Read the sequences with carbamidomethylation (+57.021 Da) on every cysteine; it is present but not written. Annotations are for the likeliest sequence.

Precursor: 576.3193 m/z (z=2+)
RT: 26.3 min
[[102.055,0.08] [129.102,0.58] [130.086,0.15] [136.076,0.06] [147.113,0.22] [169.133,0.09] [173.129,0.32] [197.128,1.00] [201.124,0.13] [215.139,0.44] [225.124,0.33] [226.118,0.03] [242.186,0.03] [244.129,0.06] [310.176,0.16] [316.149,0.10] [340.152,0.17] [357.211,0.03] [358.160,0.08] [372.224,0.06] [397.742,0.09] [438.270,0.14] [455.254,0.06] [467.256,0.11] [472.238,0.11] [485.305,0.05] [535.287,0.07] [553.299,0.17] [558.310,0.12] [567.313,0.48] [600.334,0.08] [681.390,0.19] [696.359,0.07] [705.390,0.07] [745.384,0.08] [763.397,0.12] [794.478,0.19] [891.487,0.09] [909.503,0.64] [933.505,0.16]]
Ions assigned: y(1) at 147.113, y(2) at 310.176, y(3) at 438.270, y(4) at 553.299, y(5) at 681.390, y(6) at 794.478, y(6)^2+ at 397.742, y(7) at 909.503, y(7)^2+ at 455.254, b(3) at 358.160, y(1)-H2O at 129.102, y(1)-NH3 at 130.086, y(4)-H2O at 535.287, y(7)-H2O at 891.487, b(2)-H2O at 225.124, b(3)-H2O at 340.152, b(6)-H2O at 696.359, a(1) at 102.055, a(2) at 215.139, p-H2O^2+ at 567.313, internal LK at 242.186, internal KD at 244.129, internal DLK at 357.211, internal KDK at 372.224, internal DLKD at 472.238, internal LKDK at 485.305, Imm-Y at 136.076
Match: (+42.01)-SIDLKDKYK
Match confidence: good, 90%
Lower-ranked matches: n/a
Mods: acetylation on the N-terminus
Calculated monoisotopic mass: 1150.6234 Da
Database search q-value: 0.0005
Protein: 60 kDa heat shock protein, mitochondrial (HSPD1, P10809)
Residues: 83-91
Taxon: Homo sapiens
Order not fixed by the main ion series: S1-I2

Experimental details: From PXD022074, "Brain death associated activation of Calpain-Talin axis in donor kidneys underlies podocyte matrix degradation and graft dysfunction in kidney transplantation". Source organism: Homo sapiens. Sample conditions: run type: fraction series; material: kidney cortex biopsy, pooled; fraction: gel slice 12. Cleaved with trypsin. The peptides were measured on Q Exactive HF.